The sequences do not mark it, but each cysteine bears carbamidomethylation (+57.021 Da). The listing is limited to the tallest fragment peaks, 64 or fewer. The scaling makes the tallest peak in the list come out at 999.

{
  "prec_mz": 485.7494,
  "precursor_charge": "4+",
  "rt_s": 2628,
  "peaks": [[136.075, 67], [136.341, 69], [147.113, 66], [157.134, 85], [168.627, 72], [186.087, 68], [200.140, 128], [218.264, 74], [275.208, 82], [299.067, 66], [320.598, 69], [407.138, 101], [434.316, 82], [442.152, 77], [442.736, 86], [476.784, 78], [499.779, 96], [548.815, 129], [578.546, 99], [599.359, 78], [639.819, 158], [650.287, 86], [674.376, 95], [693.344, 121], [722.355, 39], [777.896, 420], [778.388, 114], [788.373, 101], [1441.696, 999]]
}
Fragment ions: 147.113 = y1 +K; 275.208 = y2 +K; 693.344 = y6; 639.819 = y11++; 1441.696 = y12 +Y; 777.896 = y13++ +L; 136.075 = immonium Y
Putative peptide: ASNLLYTRNDVSESDKK, probable
Formula: C81H134N24O31
Theoretical neutral mass: 1938.9647 Da
Precursor error: +2.0 ppm
Share of listed intensity explained: 50%
Backbone bonds with an ion: 6 of 16
Stretches of unproven order: A1-L4, T7-V11, S12-D15

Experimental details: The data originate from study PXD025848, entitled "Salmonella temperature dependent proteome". Source organism: Salmonella enterica subsp. enterica serovar Typhimurium str. 14028S. The study examines how Salmonella Typhimurium adapts its proteome to growth outside the host, combining nutrient-rich (LB) or minimal (PCN) medium with growth temperatures from 8 °C to 37 °C. Whole-cell lysates of wild-type cultures at late-log phase were analysed by label-free quantification, with three biological replicates per condition. Each lower temperature was compared with 37 °C in the same medium. Protein cleavage by trypsin. Acquired on Q Exactive.